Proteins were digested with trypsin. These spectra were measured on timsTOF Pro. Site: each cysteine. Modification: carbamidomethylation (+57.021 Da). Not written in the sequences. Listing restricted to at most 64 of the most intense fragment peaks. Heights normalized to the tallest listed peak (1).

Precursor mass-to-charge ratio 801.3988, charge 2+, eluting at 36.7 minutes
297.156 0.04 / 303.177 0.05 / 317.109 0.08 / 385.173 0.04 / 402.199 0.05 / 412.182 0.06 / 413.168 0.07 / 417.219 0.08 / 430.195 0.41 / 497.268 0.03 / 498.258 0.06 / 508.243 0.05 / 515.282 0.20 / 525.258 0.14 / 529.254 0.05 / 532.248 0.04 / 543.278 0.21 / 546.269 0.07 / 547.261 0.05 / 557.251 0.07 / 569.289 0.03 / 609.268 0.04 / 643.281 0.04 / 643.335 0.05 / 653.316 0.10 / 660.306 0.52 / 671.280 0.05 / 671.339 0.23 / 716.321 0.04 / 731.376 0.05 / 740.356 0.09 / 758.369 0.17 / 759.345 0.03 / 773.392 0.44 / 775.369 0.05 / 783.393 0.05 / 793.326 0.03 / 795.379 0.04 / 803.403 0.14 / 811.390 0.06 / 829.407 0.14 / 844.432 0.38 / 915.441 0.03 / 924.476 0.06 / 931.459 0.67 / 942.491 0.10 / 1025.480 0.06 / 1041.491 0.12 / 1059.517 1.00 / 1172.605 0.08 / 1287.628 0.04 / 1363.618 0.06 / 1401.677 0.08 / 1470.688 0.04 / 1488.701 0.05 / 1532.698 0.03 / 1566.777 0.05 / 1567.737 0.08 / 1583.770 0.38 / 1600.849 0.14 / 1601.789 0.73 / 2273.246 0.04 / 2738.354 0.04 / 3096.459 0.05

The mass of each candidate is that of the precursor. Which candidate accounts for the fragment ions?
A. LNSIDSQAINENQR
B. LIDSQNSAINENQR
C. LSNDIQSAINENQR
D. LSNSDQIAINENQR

The answer is C.

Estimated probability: 0.99
Assigned peaks: 303.177 -> y2 +QR, 417.219 -> y3 +N, 546.269 -> y4 +E, 660.306 -> y5 +N, 773.392 -> y6 +I, 844.432 -> y7 +A, 931.459 -> y8 +S, 1059.517 -> y9 +Q, 1172.605 -> y10 +I, 1287.628 -> y11 +D, 1401.677 -> y12 +N, 1488.701 -> y13 +S, 430.195 -> b4, 543.278 -> b5 +I, 671.339 -> b6 +Q, 758.369 -> b7 +S, 829.407 -> b8 +A, 942.491 -> b9 +I, 643.281 -> y5-NH3, 1470.688 -> y13-H2O, 297.156 -> b3-H2O, 412.182 -> b4-H2O, 413.168 -> b4-NH3, 653.316 -> b6-H2O, 740.356 -> b7-H2O, 811.390 -> b8-H2O, 924.476 -> b9-H2O, 402.199 -> a4, 515.282 -> a5, 1601.789 -> precursor, 317.109 -> SND internal